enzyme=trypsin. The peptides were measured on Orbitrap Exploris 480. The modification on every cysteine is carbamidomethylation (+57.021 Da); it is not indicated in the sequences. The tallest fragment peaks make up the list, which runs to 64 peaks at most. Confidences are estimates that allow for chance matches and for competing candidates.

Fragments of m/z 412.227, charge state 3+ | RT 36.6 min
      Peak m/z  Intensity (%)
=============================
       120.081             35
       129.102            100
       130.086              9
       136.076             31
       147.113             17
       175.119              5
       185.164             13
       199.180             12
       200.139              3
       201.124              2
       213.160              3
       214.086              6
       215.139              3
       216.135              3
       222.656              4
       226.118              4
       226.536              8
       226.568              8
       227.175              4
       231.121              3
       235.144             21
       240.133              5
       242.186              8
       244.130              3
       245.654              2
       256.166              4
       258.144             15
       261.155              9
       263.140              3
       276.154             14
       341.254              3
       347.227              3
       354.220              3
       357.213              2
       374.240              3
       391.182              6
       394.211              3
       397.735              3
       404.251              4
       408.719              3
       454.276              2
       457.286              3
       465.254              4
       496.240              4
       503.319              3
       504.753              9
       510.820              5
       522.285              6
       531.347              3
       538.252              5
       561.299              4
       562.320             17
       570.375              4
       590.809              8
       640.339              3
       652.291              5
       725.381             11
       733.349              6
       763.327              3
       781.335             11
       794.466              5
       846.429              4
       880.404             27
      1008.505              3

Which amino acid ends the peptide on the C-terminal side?
Lysine [K].

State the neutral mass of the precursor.
1233.659 Da; that is (m/z − 1.00728) times 3.

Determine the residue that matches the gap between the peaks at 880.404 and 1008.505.
The residue matching the gap of 128.101 is lysine (K), residue mass 128.095.

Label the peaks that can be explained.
{"y1 +K": 147.11, "y2 +E": 276.15, "y3 +D": 391.18, "y4 +F": 538.25, "y5 +N": 652.29, "y6 +E": 781.34, "y7 +V": 880.40, "y8 +K": 1008.51, "y8^2": 504.75, "y9^2 +L": 561.30, "b2 +IL": 227.18, "y1-H2O": 129.10, "y1-NH3": 130.09, "y2-H2O": 258.14, "y6-H2O": 763.33, "y8-NH3^2": 496.24, "a2": 199.18, "internal LKV": 341.25, "internal KVE": 357.21, "imm(F)": 120.08}

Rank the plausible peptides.
1) ILKVENFDEK (99%)